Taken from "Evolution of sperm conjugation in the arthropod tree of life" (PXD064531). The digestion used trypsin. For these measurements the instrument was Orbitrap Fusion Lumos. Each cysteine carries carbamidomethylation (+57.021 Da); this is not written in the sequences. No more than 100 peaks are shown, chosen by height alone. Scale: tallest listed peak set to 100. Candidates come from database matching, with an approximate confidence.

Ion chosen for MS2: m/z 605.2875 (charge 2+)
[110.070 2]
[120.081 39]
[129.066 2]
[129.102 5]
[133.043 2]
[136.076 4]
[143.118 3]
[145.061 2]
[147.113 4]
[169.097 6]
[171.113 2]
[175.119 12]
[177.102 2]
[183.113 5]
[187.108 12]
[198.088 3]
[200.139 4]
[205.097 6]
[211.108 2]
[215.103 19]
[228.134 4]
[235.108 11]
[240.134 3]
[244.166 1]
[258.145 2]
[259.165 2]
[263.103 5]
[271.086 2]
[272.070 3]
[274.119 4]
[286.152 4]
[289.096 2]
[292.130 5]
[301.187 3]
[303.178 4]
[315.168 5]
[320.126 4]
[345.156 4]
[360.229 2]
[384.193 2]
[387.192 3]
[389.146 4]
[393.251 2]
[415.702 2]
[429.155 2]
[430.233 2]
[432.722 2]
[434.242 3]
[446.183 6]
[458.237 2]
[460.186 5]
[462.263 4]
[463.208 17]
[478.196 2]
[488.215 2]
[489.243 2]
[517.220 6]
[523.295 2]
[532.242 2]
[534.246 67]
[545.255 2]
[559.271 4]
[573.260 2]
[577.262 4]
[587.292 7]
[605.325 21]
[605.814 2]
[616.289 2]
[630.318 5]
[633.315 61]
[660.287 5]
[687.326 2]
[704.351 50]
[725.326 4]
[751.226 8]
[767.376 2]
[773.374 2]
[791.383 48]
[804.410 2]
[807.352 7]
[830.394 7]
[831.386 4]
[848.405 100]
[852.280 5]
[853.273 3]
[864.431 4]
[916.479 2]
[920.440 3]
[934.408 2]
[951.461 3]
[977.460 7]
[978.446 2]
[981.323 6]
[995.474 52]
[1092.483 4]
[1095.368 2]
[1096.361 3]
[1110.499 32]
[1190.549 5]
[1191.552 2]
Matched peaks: 120.081: imm F, 133.043: imm C(cam), 143.118: int AV-CO, 145.061: int GS, 171.113: int AV, 175.119: y1+, 177.102: int FG-CO, 187.108: a2+, 205.097: int FG, 215.103: b2+, 235.108: int DF-CO, 240.134: int SAV-H2O, 258.145: int SAV, 263.103: int DF, 274.119: int FGS-H2O, 286.152: y2-NH3+, 289.096: int CQ, 292.130: int FGS, 303.178: y2+, 315.168: int GSAV, 320.126: int DFG, 387.192: y7-H2O++, 415.702: y8-H2O++, 446.183: y3-NH3+, 463.208: y3+, 488.215: b5-H2O+, 517.220: y4-NH3+, 534.246: y4+, 577.262: b6+, 616.289: y5-NH3+, 633.315: y5+, 687.326: y6-NH3+, 704.351: y6+, 773.374: y7-H2O+, 791.383: y7+, 830.394: y8-H2O+, 848.405: y8+, 977.460: y9-H2O+, 978.446: y9-NH3+, 995.474: y9+, 1092.483: y10-H2O+, 1110.499: y10+
Best match: VDFGSAVACQR, probability 99%
Modifications: only the fixed ones | Calculated monoisotopic mass: 1208.5608 Da | Precursor error: -0.3 ppm | Cleavages seen: 10 of 10 | From protein: Peptidase S1 domain-containing protein (g.32084, A0A1B6F1C0) | Position in protein: 279-289 | Precursor neutral mass: 1208.560 Da